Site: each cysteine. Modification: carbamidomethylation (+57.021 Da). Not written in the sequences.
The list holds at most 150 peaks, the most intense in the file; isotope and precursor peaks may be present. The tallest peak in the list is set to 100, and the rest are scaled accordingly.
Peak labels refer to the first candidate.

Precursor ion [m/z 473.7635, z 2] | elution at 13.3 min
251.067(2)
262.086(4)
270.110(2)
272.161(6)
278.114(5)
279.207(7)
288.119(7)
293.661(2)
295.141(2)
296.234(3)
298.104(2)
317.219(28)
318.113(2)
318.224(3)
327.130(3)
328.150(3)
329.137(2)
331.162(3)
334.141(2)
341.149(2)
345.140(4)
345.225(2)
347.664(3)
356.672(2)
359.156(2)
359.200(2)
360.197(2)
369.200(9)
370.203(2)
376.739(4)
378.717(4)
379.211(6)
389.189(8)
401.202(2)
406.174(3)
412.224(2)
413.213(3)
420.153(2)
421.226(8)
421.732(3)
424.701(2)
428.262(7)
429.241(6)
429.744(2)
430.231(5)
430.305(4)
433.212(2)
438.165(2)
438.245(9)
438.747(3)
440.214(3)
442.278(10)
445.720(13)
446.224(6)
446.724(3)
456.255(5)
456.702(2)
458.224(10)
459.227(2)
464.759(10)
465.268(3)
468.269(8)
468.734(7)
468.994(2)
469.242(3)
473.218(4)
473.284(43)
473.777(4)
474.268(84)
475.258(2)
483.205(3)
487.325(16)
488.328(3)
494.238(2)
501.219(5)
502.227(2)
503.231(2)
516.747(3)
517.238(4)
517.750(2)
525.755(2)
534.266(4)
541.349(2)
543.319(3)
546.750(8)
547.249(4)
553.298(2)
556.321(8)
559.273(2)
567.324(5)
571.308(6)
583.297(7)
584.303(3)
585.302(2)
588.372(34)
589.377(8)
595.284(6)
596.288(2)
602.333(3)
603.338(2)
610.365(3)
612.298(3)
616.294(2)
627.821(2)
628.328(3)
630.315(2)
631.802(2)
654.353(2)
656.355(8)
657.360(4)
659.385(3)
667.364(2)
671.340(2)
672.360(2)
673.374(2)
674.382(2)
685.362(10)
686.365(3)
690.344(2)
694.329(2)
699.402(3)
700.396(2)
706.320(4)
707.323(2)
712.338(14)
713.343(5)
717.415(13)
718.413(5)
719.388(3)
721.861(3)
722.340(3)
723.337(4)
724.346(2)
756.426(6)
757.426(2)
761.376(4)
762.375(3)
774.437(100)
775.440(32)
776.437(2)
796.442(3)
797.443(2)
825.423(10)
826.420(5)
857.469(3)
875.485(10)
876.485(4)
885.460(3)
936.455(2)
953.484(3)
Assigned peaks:
| m/z | ion |
|---|---|
| 317.219 | y3 +IGK |
| 430.305 | y4 +I |
| 487.325 | y5 +G |
| 588.372 | y6 +T |
| 717.415 | y7 +E |
| 774.437 | y8 +G |
| 875.485 | y9 +T |
| 438.245 | y9++ |
| 359.156 | b4 |
| 630.315 | b7 +TGI |
| 699.402 | y7-H2O |
| 756.426 | y8-H2O |
| 378.717 | y8-H2O++ |
| 379.211 | y8-NH3++ |
| 857.469 | y9-H2O |
| 429.241 | y9-H2O++ |
| 341.149 | b4-H2O |
| 612.298 | b7-H2O |
| 331.162 | a4 |
| 464.759 | prec-H2O++ |
| 270.110 | internal TGE-H2O |
| 272.161 | internal TGI |
| 288.119 | internal TGE |
| 345.140 | internal GETG |
| 401.202 | internal ETGI |
| 318.224 | y3 iso1 |
| 429.744 | y9-H2O++ iso1 |
| 438.747 | y9++ iso1 |
| 488.328 | y5 iso1 |
| 589.377 | y6 iso1 |
| 718.413 | y7 iso1 |
| 757.426 | y8-H2O iso1 |
| 775.440 | y8 iso1 |
| 776.437 | y8 iso2 |
| 876.485 | y9 iso1 |
Leading candidate: ATGETGIIGK, confident, 99%
Modifications: none; Molecular formula: C40H71N11O15; Share of listed intensity explained: 39%; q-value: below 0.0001; Organism: Myxococcus xanthus; Measured neutral mass: 945.512 Da; Stretches of unproven order: I8-K10
Probable second peptide in the scan: STYNQLEDVHGR, 3+, precursor 473.56. Ions: y3 369.200, y4 468.269, y5 583.297, y6 712.338, y7 825.423, y8 953.484

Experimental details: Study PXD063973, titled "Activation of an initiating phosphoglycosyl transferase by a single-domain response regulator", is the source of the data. This one is from Myxococcus xanthus DK 1622. Experimental condition: strain: DK1622 background; material: cells. Peptides were produced with trypsin as the protease. Which instrument and fragmentation? Orbitrap Exploris 480 and HCD.